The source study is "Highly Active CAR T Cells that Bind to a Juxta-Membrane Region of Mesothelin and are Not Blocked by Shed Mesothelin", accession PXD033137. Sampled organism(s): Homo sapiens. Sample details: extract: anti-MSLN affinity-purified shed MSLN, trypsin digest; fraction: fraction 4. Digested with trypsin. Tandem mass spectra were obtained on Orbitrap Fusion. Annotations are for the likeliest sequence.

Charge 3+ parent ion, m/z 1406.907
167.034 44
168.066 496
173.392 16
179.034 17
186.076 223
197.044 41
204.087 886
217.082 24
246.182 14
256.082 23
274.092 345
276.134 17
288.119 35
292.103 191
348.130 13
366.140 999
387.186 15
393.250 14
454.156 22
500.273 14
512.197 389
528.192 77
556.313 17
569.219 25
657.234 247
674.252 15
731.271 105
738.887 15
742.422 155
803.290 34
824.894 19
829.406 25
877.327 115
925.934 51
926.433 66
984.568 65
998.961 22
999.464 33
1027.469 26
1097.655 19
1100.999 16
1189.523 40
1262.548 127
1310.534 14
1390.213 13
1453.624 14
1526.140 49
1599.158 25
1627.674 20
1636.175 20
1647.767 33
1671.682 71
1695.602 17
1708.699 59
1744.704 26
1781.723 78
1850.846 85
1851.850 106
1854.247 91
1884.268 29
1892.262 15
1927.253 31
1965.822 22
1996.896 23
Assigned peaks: y2 +VK at 246.182; y3 +F at 393.250; y4 +Y at 556.313; y7 +GSE at 829.406; y8-NH3 at 926.433; ox HexNAc-2H2O at 168.066; ox HexNAc-H2O at 186.076; ox HexNAc at 204.087; ox NeuAc-H2O at 274.092; ox NeuAc at 292.103; ox HexHexNAc at 366.140; ox HexHexNAcFuc at 512.197; ox Hex2HexNAc at 528.192; ox HexHexNAcNeuAc at 657.234; Y1++ at 925.934; Y1+Fuc++ at 998.961; Y2++ at 1027.469; Y4++ at 1189.523; Y0 at 1647.767; Y1 at 1850.846; Y1+Fuc at 1996.896; int. SE at 217.082; int. FQ at 276.134; Y1+Fuc++ 13C at 999.464; Y1 13C at 1851.850
Call: LAFQNMNGSEYFVK with an N-glycan of about 2571 Da, composition not settled
Confidence in the match: highly likely
Other candidates: none found
Precursor neutral mass: 4217.699 Da